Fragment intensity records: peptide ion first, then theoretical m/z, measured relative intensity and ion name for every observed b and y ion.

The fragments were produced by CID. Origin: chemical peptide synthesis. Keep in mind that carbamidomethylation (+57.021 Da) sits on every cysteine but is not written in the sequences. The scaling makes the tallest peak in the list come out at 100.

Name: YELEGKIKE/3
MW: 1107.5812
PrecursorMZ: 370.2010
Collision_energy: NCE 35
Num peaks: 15
148.060 6 y1
276.155 5 y2
287.682 61 y5++
293.113 32 b2
352.203 16 y6++
360.682 28 b6++
389.239 5 y3
406.197 4 b3
408.745 100 y7++
473.266 51 y8++
481.271 3 b8++
517.334 4 y4
535.240 25 b4
574.356 6 y5
703.398 2 y6

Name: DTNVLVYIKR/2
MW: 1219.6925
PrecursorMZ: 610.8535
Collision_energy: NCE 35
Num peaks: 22
175.119 5 y1
217.082 4 b2
303.214 9 y2
331.125 19 b3
339.719 2 y5++
396.261 4 y6++
416.298 12 y3
430.193 27 b4
445.795 6 y7++
502.816 21 y8++
523.798 4 b9++
543.277 18 b5
553.340 73 y9++
579.361 82 y4
642.346 9 b6
678.430 64 y5
791.514 100 y6
805.409 6 b7
890.582 11 y7
918.493 6 b8
1004.625 4 y8
1046.588 5 b9

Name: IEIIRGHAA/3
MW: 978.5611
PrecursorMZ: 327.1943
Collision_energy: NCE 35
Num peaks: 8
161.092 2 y2
243.134 16 b2
298.151 3 y3
312.682 4 y6++
369.224 88 y7++
410.245 7 b7++
433.746 100 y8++
445.764 3 b8++

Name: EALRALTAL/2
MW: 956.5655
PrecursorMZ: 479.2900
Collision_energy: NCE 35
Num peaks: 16
201.087 3 b2
203.139 30 y2
304.187 36 y3
314.171 2 b3
378.224 23 b7++
413.743 92 b8++
414.769 20 y8++
417.271 4 y4
470.272 100 b4
488.308 2 y5
541.309 2 b5
644.409 6 y6
654.393 30 b6
755.441 24 b7
757.493 6 y7
826.478 30 b8

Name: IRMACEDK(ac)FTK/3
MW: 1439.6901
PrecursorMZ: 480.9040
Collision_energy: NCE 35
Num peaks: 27
147.113 5 y1
201.120 1 b3++
236.639 2 b4++
248.160 7 y2
270.192 7 b2
283.171 2 y4++
316.654 31 b5++
340.684 7 y5++
381.175 22 b6++
395.229 32 y3
401.233 4 b3
405.206 6 y6++
438.689 21 b7++
472.270 100 b4
520.740 2 y8++
523.742 15 b8++
565.334 20 y4
586.260 6 y9++
597.276 15 b9++
632.301 13 b5
647.800 36 b10++
664.310 10 y10++
680.361 37 y5
761.343 5 b6
809.404 26 y6
876.370 2 b7
969.435 2 y7

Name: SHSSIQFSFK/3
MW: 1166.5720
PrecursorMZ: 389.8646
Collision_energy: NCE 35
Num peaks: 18
147.113 4 y1
191.110 2 y3++
225.098 3 b2
256.627 14 b5++
264.644 16 y4++
294.181 3 y2
312.130 17 b3
320.656 90 b6++
328.674 46 y5++
381.213 30 y3
399.162 6 b4
437.706 1 b8++
472.248 1 y8++
511.241 5 b9++
512.246 34 b5
528.282 100 y4
640.305 10 b6
656.340 27 y5

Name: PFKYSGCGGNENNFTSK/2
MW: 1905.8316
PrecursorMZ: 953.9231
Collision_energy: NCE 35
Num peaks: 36
335.193 12 y3
373.223 15 b3
449.200 4 b8++
477.711 1 b9++
482.261 10 y4
536.287 35 b4
596.304 17 y5
599.253 14 b11++
623.319 14 b5
642.767 2 y12++
656.275 3 b12++
680.340 8 b6
710.347 32 y6
713.296 2 b13++
767.815 6 y14++
786.830 4 b14++
831.862 100 y15++
839.389 15 y7
840.371 32 b7
880.870 8 b16++
897.392 14 b8
905.397 17 y16++
1010.454 14 y9
1067.475 38 y10
1068.457 27 b10
1197.499 22 b11
1227.506 21 y11
1284.527 59 y12
1311.542 13 b12
1371.559 87 y13
1425.585 13 b13
1534.623 66 y14
1572.654 21 b14
1662.718 5 y15
1673.701 11 b15
1760.733 2 b16

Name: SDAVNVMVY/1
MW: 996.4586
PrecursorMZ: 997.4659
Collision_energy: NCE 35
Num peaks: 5
487.215 3 b5
586.283 18 b6
625.301 2 y5
717.324 28 b7
816.392 100 b8

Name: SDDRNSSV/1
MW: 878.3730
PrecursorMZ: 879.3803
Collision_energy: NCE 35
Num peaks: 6
474.194 2 b4
562.294 26 y5
588.237 2 b5
675.269 1 b6
677.321 100 y6
762.301 2 b7

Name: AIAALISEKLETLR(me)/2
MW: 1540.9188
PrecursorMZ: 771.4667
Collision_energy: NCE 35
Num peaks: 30
256.166 12 b3
302.219 1 y2
327.203 19 b4
403.266 11 y3
440.287 30 b5
495.285 5 y8++
505.816 1 b10++
532.309 19 y4
551.827 4 y9++
553.371 11 b6
570.337 1 b11++
608.369 12 y10++
620.861 2 b12++
640.403 7 b7
643.888 19 y11++
645.393 27 y5
677.403 3 b13++
679.406 37 y12++
735.948 3 y13++
897.540 2 b9
902.531 28 y7
989.563 100 y8
1010.624 9 b10
1102.647 68 y9
1139.667 10 b11
1215.731 18 y10
1240.715 4 b12
1286.768 5 y11
1353.799 6 b13
1357.805 4 y12

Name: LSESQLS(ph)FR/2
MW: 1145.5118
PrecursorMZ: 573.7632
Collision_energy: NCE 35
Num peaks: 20
175.119 12 y1
201.123 20 b2
301.639 3 y4++
322.187 26 y2
330.166 10 b3
365.668 1 y5++
409.184 13 y6++
417.198 15 b4
473.705 19 y7++
489.186 72 y3
517.221 39 y8++
545.257 100 b5
602.270 37 y4
658.341 24 b6
730.328 8 y5
817.360 38 y6
825.339 2 b7
946.403 17 y7
972.407 4 b8
1033.435 6 y8

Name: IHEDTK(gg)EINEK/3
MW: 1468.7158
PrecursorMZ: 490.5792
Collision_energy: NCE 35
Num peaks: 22
147.113 5 y1
251.150 32 b2
252.145 5 y4++
276.155 10 y2
316.666 2 y5++
380.193 11 b3
390.198 40 y3
419.706 63 b6++
437.735 35 y6++
484.228 23 b7++
495.220 13 b4
503.282 55 y4
540.770 18 b8++
545.772 10 y8++
596.267 19 b5
597.791 21 b9++
610.294 37 y9++
632.325 100 y5
662.312 23 b10++
678.823 73 y10++
838.405 2 b6
967.448 3 b7

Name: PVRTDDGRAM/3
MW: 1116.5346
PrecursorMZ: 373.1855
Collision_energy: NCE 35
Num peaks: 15
150.058 2 y1
197.128 3 b2
227.642 1 b4++
285.156 26 b5++
332.640 2 y6++
342.669 22 b6++
353.230 2 b3
434.218 21 y4
449.230 7 b8++
454.277 5 b4
461.214 60 y8++
484.749 3 b9++
510.748 100 y9++
549.245 16 y5
569.304 1 b5